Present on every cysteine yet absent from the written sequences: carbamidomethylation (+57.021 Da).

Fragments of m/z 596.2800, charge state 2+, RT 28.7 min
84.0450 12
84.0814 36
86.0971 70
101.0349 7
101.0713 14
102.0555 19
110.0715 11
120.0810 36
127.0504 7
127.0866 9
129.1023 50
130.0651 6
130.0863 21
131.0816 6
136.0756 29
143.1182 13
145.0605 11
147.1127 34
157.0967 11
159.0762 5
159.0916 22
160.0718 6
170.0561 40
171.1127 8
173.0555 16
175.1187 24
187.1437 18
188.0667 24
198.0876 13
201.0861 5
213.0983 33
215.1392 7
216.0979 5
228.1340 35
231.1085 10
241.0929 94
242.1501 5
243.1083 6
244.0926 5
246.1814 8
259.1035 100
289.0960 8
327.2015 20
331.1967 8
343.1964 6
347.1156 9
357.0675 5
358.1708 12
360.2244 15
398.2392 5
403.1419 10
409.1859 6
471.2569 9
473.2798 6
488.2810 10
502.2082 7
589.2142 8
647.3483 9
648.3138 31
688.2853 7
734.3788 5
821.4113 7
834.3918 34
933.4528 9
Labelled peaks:
147.1127 → y1 +K
246.1814 → y2 +V
360.2244 → y3 +N
488.2810 → y4 +Q
648.3138 → y5 +C
834.3918 → y6 +W
933.4528 → y7 +V
101.0349 → b1 +(carb)-G
188.0667 → b2 +S
259.1035 → b3 +A
358.1708 → b4 +V
129.1023 → y1-H2O
130.0863 → y1-NH3
343.1964 → y3-NH3
471.2569 → y4-NH3
409.1859 → y6-NH3++
170.0561 → b2-H2O
241.0929 → b3-H2O
160.0718 → a2
231.1085 → a3
131.0816 → internal-SA-CO
143.1182 → internal-AV-CO
159.0762 → internal-SA
171.1127 → internal-AV
243.1083 → internal-QN
289.0960 → internal-CQ
347.1156 → internal-WC
403.1419 → internal-CQN
502.2082 → internal-CQNV
589.2142 → internal-WCQN
84.0450 → immonium Q-NH3
84.0814 → immonium K-NH3
101.0713 → immonium Q
159.0916 → immonium W
Call: (carb)-GSAVWCQNVK (confident)
Modifications: carbamylation on the N-terminus
Calculated mass: 1190.5502 Da
Explained intensity: 61%
Order not fixed by the main ion series: none

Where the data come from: This sample is of Homo sapiens origin. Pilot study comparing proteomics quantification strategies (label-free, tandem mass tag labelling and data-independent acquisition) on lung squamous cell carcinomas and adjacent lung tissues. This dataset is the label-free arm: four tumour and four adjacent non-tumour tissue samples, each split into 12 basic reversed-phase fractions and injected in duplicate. Proteolysis: trypsin. Fragmentation method: HCD.